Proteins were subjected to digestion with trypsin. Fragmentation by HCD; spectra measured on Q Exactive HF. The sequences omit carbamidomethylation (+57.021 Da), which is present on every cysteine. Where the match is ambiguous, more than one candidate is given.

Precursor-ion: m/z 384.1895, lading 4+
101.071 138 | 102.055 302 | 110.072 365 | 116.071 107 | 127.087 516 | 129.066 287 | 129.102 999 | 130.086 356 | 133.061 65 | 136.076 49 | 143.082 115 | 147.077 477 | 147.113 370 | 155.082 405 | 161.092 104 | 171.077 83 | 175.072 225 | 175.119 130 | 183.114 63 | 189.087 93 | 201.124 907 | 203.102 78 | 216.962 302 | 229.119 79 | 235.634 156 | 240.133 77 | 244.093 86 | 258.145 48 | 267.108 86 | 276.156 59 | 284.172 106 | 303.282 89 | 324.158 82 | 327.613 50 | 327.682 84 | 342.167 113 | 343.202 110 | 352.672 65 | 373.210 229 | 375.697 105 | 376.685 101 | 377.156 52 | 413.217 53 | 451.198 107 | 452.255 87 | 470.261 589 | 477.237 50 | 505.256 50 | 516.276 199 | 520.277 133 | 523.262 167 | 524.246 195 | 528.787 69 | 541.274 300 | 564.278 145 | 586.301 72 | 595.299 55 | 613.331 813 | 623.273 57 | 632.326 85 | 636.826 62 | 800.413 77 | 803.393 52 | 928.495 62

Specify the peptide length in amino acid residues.
Its length is 14 residues.

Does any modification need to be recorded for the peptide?
No modification to report.

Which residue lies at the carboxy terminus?
K (lysine).

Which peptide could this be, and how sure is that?
SSSTDQKDSKPPEK (99%)

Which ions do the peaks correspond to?
mz,ion
129.10,y1-H2O+
470.26,y4+
147.08,a2+
147.11,y1+
130.09,y1-NH3+
102.06,immonium E
373.21,y3+
175.07,b2+
235.63,y4++
101.07,immonium Q
520.28,y9-NH3++
452.26,y4-H2O+
244.09,b3-H2O+
324.16,int(PPE)
800.41,y7+
586.30,y10++
528.79,y9++
636.83,y11++
276.16,y2+
258.15,y2-H2O+